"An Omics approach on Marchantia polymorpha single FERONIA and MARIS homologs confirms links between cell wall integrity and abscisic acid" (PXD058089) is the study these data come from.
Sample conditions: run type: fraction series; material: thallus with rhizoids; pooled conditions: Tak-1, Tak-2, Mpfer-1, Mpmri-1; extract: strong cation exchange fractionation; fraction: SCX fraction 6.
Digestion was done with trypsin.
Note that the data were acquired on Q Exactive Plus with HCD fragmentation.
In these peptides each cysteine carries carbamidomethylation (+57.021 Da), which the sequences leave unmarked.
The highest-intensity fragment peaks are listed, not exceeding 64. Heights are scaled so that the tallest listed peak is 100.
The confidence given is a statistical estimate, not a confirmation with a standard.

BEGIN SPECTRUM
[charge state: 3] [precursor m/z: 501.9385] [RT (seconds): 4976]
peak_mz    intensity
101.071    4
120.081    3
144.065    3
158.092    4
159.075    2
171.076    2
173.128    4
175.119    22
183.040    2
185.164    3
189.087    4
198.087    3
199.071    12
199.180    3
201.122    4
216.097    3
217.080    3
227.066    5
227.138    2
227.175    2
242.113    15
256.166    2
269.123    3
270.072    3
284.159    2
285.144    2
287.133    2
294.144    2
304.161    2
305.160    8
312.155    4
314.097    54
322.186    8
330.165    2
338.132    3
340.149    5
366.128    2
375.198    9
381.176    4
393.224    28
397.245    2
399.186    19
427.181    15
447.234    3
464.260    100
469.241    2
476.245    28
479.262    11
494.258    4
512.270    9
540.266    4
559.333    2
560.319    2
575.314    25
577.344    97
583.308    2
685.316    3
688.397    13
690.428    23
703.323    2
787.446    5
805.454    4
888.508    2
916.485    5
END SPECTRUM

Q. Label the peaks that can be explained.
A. 175.119 = y1; 304.161 = y2; 375.198 = y3; 476.245 = y4; 575.314 = y5; 688.397 = y6; 888.508 = y8; 159.075 = b2; 287.133 = b3; 703.323 = b7; 158.092 = y1-NH3; 269.123 = b3-H2O; 469.241 = b5-H2O; 685.316 = b7-H2O; 101.071 = immonium Q

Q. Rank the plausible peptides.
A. ASQSLESLLVTAER
Match confidence: confident
Could also be: n/a